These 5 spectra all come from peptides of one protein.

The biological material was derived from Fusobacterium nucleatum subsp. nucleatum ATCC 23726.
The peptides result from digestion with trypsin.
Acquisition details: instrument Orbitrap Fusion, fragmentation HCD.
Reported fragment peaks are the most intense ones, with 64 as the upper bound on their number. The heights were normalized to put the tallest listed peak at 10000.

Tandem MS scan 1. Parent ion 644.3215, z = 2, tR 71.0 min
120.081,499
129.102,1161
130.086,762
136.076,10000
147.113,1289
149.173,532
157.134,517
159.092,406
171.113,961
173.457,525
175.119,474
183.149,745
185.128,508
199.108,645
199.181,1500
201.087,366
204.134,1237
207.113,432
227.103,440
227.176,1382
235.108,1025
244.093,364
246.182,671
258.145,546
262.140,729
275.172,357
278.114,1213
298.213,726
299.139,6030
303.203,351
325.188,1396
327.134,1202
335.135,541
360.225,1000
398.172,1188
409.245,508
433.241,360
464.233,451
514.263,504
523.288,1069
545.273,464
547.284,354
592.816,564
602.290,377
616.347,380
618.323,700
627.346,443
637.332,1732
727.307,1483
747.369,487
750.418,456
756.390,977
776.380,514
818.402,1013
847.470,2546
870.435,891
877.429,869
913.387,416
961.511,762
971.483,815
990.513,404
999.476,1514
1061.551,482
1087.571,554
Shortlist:
- YYNPINYGVGK	99%
Ion assignments: {"y1-H2O": 129.102, "y1-NH3": 130.086, "imm Y": 136.076, "y1": 147.113, "y2": 204.134, "YN internal": 278.114, "a2": 299.139, "y3": 303.203, "NPI internal": 325.188, "b2": 327.134, "NYG internal": 335.135, "y4": 360.225, "y5": 523.288, "PINYG internal": 545.273, "y6": 637.332, "y7": 750.418, "y8": 847.470, "y9": 961.511}

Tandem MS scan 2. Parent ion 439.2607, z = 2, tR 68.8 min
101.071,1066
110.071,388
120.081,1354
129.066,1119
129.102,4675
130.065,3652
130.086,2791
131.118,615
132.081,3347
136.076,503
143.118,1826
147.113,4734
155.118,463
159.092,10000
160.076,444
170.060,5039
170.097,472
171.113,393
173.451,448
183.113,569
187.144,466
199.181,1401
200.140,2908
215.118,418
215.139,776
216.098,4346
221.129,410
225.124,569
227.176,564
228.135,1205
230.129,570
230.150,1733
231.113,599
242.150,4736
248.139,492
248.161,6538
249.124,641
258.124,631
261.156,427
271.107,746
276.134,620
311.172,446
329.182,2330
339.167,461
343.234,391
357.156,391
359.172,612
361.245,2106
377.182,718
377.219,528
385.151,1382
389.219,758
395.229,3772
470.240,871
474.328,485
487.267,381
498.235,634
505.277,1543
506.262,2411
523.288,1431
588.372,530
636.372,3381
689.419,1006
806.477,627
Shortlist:
- AGIIQFTK	99%
Ion assignments: {"a2": 101.071, "imm F": 120.081, "b2": 129.066, "y1-H2O": 129.102, "y1-NH3": 130.086, "y1": 147.113, "y2-H2O": 230.150, "b3": 242.150, "y2": 248.161, "QFT-H2O internal": 359.172, "QFT internal": 377.182, "y3-H2O": 377.219, "IQF internal": 389.219, "y3": 395.229, "y4-H2O": 505.277, "y4-NH3": 506.262, "y4": 523.288, "y5": 636.372, "y7": 806.477}
Another precursor seems to contribute: WTNILTK, 2+, precursor 438.25. Ions: y3 361.245, y4 474.328, y5 588.372, y6 689.419

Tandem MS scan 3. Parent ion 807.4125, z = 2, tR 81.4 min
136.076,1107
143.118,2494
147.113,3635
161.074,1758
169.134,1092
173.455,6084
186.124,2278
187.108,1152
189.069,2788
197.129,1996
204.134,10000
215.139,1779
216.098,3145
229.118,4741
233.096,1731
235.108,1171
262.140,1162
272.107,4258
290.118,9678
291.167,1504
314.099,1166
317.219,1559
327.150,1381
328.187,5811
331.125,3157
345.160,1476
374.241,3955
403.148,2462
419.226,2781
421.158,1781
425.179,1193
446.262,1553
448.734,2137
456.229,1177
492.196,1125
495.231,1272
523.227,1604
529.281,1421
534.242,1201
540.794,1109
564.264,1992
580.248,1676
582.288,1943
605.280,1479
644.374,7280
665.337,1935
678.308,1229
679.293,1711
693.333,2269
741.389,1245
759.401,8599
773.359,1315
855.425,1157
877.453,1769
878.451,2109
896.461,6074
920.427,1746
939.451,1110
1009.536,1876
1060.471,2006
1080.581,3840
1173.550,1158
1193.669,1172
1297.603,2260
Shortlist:
- IDVLINNSYYGASGK	99%
Ion assignments: {"imm Y": 136.076, "y1": 147.113, "y2-H2O": 186.124, "y2-NH3": 187.108, "y2": 204.134, "GAS internal": 216.098, "b2": 229.118, "y3": 291.167, "b3": 328.187, "y5": 419.226, "y6": 582.288, "y10": 1060.471, "y11": 1173.550}

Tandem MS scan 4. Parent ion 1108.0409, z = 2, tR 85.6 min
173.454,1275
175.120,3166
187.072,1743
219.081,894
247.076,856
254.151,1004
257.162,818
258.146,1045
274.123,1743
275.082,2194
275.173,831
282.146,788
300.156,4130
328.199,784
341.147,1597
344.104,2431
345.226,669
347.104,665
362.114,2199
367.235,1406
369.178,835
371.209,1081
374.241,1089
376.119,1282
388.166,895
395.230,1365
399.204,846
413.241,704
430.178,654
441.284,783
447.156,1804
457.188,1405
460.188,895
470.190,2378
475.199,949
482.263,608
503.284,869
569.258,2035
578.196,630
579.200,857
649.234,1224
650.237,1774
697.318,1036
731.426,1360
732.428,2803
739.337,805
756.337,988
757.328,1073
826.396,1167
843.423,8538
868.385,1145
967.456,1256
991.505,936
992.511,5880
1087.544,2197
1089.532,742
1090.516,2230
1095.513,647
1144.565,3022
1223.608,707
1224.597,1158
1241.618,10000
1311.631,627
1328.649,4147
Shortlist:
- EGIIC[Carbamidomethyl]NSISPGPFPNEEVQK	99%
Ion assignments: {"b2": 187.072, "y2-H2O": 257.162, "y2-NH3": 258.146, "IC[Carbamidomethyl] internal": 274.123, "C[Carbamidomethyl]N internal": 275.082, "y2": 275.173, "b3-H2O": 282.146, "b3": 300.156, "PNE internal": 341.147, "C[Carbamidomethyl]NS-H2O internal": 344.104, "C[Carbamidomethyl]NS internal": 362.114, "y3": 374.241, "IC[Carbamidomethyl]N internal": 388.166, "b4-H2O": 395.230, "PGPF internal": 399.204, "b4": 413.241, "PNEE internal": 470.190, "IC[Carbamidomethyl]NS internal": 475.199, "y4": 503.284, "PNEEV internal": 569.258, "PNEEVQ internal": 697.318, "b7-H2O": 756.337, "b7-NH3": 757.328, "y7-NH3": 826.396, "y7": 843.423, "y9": 1087.544, "y10": 1144.565, "y11-H2O": 1223.608, "y11-NH3": 1224.597, "y11": 1241.618, "y12-NH3": 1311.631, "y12": 1328.649}

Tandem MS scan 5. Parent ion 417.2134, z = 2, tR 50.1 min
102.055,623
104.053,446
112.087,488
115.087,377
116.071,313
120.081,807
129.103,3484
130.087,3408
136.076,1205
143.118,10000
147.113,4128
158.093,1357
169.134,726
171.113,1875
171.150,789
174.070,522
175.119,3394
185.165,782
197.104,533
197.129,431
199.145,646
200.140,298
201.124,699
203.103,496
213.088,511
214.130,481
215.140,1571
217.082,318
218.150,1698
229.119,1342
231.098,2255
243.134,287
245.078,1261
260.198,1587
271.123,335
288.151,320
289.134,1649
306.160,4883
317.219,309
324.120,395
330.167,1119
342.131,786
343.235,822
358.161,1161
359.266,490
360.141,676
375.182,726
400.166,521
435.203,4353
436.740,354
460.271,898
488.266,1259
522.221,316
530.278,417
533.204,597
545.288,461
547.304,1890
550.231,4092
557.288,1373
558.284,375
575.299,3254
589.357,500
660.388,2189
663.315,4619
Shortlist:
- AVIDEMR	99%
Ion assignments: {"imm E": 102.055, "imm M": 104.053, "imm R-NH3": 112.087, "a2": 143.118, "y1-NH3": 158.093, "b2": 171.113, "y1": 175.119, "ID-CO internal": 201.124, "DE-CO internal": 217.082, "ID internal": 229.119, "DE internal": 245.078, "y2-H2O": 288.151, "y2-NH3": 289.134, "y2": 306.160, "IDE internal": 358.161, "y3": 435.203, "y4-NH3": 533.204, "y4": 550.231, "y5": 663.315}

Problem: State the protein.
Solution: Oxidoreductase, short chain dehydrogenase/reductase family protein (HMPREF0397_1946, D5RFG1).

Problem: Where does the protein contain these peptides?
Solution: IDVLINNSYYGASGK (93-107), AVIDEMR (133-139), YYNPINYGVGK (172-182), AGIIQFTK (183-190), EGIICNSISPGPFPNEEVQK (199-218).

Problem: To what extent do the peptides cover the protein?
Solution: 61 of 270 residues (23%).